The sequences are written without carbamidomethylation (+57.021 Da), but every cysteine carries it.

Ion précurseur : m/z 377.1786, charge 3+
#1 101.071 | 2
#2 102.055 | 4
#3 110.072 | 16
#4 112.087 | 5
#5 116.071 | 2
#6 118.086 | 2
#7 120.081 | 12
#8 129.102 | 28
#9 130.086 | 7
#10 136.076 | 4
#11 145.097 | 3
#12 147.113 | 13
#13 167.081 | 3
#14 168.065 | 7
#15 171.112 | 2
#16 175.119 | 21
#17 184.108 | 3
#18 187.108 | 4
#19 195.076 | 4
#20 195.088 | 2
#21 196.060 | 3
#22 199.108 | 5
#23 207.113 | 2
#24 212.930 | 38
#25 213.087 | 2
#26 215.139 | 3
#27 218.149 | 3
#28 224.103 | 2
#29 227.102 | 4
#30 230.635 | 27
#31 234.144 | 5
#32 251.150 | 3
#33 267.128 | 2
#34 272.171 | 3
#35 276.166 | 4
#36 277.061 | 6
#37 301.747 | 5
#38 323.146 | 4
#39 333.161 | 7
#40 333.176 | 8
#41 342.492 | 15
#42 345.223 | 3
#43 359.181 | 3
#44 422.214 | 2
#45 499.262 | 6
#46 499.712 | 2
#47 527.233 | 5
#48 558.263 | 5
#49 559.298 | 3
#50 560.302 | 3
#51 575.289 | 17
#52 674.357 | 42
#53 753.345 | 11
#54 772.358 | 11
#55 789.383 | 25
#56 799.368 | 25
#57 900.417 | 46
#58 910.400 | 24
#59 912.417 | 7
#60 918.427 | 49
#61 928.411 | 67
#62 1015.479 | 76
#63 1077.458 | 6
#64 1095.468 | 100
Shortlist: {"NPEDVDRER": 0.99}
Modifications: none
Monoisotopic mass: 1128.5160 Da
Precursor error: -1.8 ppm
Cleavages seen: 7 of 8
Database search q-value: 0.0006
From protein: Casein kinase I isoform epsilon (CSNK1E, P49674)
Location: 300-308
Species: Homo sapiens
Observed mass: 1128.514 Da
Labelled peaks: 175.12 -> y1, 230.64 -> y3(2+), 575.29 -> y4, 674.36 -> y5, 789.38 -> y6, 918.43 -> y7, 1015.48 -> y8, 558.26 -> y4-NH3, 772.36 -> y6-NH3, 900.42 -> y7-H2O, 195.08 -> b2-NH3, 184.11 -> a2, 102.06 -> imm(E), 112.09 -> imm(R-NH3)

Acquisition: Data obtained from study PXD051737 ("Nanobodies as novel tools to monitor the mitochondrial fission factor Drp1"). Taxon: Homo sapiens. Experimental condition: strain: U2OS; material: cell lysate pull-down (bound fraction); extract: nanotrap immunoprecipitation. Proteins were subjected to digestion with trypsin. Acquisition was done on Q Exactive HF. Peaks come from MaxQuant's processed lists, in which most multiply charged fragments are given as 1+.